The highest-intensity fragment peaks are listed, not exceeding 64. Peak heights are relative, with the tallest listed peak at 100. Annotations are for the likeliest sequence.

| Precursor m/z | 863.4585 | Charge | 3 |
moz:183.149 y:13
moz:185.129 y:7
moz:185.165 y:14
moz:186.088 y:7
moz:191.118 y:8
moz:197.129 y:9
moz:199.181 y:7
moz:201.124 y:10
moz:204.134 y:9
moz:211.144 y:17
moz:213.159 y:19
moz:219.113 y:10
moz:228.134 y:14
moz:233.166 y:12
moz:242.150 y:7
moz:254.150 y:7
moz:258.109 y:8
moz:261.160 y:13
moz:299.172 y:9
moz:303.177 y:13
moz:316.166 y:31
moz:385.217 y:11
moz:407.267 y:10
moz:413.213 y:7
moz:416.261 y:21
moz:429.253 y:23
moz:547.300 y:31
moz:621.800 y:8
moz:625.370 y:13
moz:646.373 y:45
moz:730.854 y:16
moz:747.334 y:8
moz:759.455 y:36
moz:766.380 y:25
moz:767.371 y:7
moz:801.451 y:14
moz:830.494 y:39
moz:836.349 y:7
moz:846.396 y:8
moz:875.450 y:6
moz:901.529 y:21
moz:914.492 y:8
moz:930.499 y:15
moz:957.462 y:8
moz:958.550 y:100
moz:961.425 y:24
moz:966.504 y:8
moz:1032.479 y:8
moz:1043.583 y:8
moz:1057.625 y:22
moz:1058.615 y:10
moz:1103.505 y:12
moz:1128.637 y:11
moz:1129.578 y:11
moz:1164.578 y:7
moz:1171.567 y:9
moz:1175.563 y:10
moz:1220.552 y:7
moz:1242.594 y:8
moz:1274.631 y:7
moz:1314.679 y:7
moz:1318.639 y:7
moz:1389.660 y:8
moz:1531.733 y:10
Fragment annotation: 303.177 y2, 416.261 y3, 547.300 y4, 646.373 y5, 759.455 y6, 830.494 y7, 901.529 y8, 958.550 y9, 1057.625 y10, 1128.637 y11, 219.113 b2, 316.166 b3, 429.253 b4, 625.370 b6, 875.450 b8, 1175.563 b11, 1274.631 b12, 1389.660 b13, 1531.733 b15, 914.492 b9-H2O, 191.118 a2, 183.149 int(PL-CO), 185.129 int(AL), 185.165 int(LV-CO), 186.088 int(GQ), 197.129 int(PV), 211.144 int(PL), 213.159 int(LV), 228.134 int(AVG), 242.150 int(LQ), 258.109 int(DAA), 299.172 int(AAVG), 407.267 int(PLPV)
Peptide call: AFPLPVSYGQDVDAAVGAALVMLQR 99%
Molecular formula: C117H186N30O34S; Precursor mass error: +2.6 ppm; Share of listed intensity explained: 66%; Bond coverage: 18 of 24

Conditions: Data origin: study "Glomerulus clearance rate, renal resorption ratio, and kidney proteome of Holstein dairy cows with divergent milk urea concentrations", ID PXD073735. Origin (species): Bos taurus. Experimental condition: strain: German Holstein; material: kidney cortex and medulla; medium: total mixed ration, 15% crude protein. Proteolysis: trypsin. Analysis was carried out on Q Exactive HF.